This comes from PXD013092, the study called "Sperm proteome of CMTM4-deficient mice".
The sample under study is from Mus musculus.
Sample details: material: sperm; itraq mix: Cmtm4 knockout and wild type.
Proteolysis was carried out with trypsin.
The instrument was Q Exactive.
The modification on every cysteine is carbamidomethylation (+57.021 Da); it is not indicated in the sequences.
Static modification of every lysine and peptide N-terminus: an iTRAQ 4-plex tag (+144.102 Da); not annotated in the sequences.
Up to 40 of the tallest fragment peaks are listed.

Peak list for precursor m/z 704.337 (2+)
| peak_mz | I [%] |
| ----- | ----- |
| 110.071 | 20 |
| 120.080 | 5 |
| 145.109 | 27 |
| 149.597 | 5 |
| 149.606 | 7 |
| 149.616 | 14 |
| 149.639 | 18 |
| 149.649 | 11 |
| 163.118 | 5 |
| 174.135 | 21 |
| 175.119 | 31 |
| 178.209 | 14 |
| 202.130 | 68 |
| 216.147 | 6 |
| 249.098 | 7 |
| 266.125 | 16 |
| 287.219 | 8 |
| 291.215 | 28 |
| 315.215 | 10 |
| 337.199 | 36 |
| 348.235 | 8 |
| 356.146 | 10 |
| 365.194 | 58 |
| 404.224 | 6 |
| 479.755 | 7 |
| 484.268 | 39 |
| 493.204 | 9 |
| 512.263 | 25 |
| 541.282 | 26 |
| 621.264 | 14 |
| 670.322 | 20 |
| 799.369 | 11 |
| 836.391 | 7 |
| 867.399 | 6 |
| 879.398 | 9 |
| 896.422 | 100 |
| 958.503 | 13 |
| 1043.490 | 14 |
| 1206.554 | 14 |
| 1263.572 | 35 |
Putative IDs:
- GYFPEEHQTR (90%)
Molecular formula: C60[13C]3H90N17[15N]O19; Theoretical neutral mass: 1406.6701 Da; Intensity explained: 74%; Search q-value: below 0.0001; Protein: Disintegrin and metalloproteinase domain-containing protein 7 (Adam7, O35227); Residues: 714-723; Precursor neutral mass: 1406.659 Da
Annotation: 896.422 is y7, 202.130 is b1, 365.194 is b2, 484.268 is a3, 337.199 is a2, 175.119 is y1, 145.109 is tag ion, 541.282 is y4, 512.263 is b3, 174.135 is a1, 110.071 is immonium H, 670.322 is y5, 266.125 is internal HQ, 1206.554 is y9, 1043.490 is y8, 621.264 is internal PEEHQ, 799.369 is y6, 356.146 is internal PEE, 493.204 is internal PEEH, 879.398 is y7-NH3, 404.224 is y3, 867.399 is b6, 120.080 is immonium F